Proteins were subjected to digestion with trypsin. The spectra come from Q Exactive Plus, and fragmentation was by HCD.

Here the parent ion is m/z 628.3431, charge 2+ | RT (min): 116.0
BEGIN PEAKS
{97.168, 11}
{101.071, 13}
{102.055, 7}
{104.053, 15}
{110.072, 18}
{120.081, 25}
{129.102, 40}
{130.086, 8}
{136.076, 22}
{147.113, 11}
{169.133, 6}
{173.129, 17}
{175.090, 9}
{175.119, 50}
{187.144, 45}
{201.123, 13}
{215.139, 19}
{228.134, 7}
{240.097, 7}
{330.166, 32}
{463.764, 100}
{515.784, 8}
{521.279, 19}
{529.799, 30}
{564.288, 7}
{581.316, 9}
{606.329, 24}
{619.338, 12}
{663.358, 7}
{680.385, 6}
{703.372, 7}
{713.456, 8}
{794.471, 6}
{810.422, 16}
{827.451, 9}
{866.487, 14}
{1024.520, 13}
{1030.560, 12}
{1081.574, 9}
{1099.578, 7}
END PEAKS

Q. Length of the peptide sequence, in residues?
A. Peptide length = 10 residues.

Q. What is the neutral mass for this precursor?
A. 1254.672 Da [(m/z − 1.00728) × 2].

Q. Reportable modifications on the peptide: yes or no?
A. No reportable modification.

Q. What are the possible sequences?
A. TLDVFVSYRR
ID confidence: 99%

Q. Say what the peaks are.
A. 120.081 = immonium F, 136.076 = immonium Y, 175.119 = y1, 187.144 = a2, 215.139 = b2, 330.166 = b3, 463.764 = y7^2, 521.279 = y8^2, 564.288 = y4-NH3, 581.316 = y4, 619.338 = precursor-H2O^2, 663.358 = y5-NH3, 680.385 = y5, 810.422 = y6-NH3, 827.451 = y6, 1024.520 = y8-NH3, 1081.574 = b9

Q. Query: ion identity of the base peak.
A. The m/z 463.764 peak is y7^2, meaning the last 7 residues (VFVSYRR), charge 2+.

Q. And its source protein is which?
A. NAD(+) hydrolase sarm1 (Sarm, Q6IDD9), residues 838 to 847.

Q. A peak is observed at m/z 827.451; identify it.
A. The m/z 827.451 peak is y6, meaning the last 6 residues (FVSYRR), charge 1+.